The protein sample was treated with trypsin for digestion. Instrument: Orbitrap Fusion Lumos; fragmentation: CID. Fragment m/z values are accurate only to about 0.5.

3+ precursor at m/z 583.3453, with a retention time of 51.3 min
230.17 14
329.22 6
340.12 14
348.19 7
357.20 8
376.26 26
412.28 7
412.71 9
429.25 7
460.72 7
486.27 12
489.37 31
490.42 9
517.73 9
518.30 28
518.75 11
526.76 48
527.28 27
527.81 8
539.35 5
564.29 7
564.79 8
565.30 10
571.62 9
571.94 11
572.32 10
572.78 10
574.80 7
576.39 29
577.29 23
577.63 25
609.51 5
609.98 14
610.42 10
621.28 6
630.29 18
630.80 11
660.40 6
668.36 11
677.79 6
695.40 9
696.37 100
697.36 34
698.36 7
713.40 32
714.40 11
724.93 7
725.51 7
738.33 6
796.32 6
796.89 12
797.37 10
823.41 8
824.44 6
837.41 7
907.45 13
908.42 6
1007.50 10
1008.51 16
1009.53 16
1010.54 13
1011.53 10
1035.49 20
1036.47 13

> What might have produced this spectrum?
[TMT6plex]-AQGPLPNQHSLK[TMT6plex], probability 99%

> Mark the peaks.
376.26	y1
489.37	y2
576.39	y3
713.40	y4
357.20	y4++
526.76	y7++
660.40	y10++
429.25	b2
486.27	b3
696.37	b5
907.45	b7
1035.49	b8
630.29	b10++
695.40	y4-H2O
823.41	y5-H2O
565.30	b4-H2O
621.28	b10-H2O++
668.36	a5
490.42	y2 M+1
697.36	b5 M+1
714.40	y4 M+1
908.42	b7 M+1
1036.47	b8 M+1

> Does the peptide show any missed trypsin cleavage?
The peptide contains none.

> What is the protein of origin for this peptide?
Angiomotin (AMOT, Q4VCS5, Homo sapiens), residues 220 to 231.